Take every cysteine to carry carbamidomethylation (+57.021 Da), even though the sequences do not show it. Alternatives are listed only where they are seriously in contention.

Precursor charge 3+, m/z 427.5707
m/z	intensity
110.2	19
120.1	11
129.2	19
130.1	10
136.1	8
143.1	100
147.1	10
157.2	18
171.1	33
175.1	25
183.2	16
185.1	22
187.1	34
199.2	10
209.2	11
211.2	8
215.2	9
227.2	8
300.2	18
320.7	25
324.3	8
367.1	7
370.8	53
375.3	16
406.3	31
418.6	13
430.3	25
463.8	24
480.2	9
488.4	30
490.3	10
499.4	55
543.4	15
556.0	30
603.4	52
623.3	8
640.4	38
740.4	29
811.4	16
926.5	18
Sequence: AVLADAHDISLR [near certain, 99%]
Modified residues: none
Assigned peaks: a2 143.1; y9^2 499.4; y6^2 370.8; y5 603.4; b2 171.1; y7^2 406.3; y4 488.4; y10^2 556.0; y6 740.4; y1 175.1; y8^2 463.8; H immonium 110.2; y1-H2O 157.2; y8 926.5; y3 375.3; y7 811.4; y9-H2O^2 490.3

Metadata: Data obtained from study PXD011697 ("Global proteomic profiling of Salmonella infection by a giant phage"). The sample under study is from Salmonella phage SPN3US. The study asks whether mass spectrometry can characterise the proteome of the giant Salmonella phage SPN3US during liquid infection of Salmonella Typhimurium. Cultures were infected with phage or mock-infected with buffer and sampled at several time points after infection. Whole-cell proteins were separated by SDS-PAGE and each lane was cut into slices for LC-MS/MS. The sample: material: cells; medium: M9CA medium with glucose. The sample was digested using trypsin. Mass spectrometer used: Orbitrap Fusion Lumos. The fragment scans are low resolution (about ±0.5 m/z).